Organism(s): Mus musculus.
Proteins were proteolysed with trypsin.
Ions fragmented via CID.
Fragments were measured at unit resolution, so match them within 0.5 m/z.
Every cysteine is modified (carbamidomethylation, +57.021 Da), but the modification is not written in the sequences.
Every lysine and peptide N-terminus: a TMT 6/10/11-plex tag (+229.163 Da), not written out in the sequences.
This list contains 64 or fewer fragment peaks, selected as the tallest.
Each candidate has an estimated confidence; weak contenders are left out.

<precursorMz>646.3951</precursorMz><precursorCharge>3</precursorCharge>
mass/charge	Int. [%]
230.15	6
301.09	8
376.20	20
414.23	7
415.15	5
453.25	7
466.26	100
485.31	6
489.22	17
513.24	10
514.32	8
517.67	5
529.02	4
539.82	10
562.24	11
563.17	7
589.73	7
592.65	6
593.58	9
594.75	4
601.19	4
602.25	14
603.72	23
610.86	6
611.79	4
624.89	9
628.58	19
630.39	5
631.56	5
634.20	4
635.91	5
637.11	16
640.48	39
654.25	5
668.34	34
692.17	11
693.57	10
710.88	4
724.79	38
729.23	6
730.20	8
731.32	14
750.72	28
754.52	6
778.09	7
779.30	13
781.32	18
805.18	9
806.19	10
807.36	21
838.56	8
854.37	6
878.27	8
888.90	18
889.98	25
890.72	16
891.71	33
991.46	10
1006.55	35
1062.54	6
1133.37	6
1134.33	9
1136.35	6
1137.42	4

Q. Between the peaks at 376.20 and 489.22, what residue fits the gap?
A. For a gap of 113.02, the match is leucine or isoleucine (L/I), with residue mass 113.08.

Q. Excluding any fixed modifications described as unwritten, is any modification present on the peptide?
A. No modification to report.

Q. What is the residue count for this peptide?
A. 10 residues long.

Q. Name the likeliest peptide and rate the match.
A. TKQDFQELIK - 99%

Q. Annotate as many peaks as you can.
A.
y1 376.20
b4(2+) 466.26
y2 489.22
b5(2+) 539.82
y3 602.25
b6(2+) 603.72
precursor-H2O(3+) 640.48
b7(2+) 668.34
b8(2+) 724.79
y4 731.32
b9(2+) 781.32
y6 1006.55

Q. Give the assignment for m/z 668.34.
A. m/z: 668.34 | Ion: b7(2+) | Description: the first 7 residues (TKQDFQE), charge 2+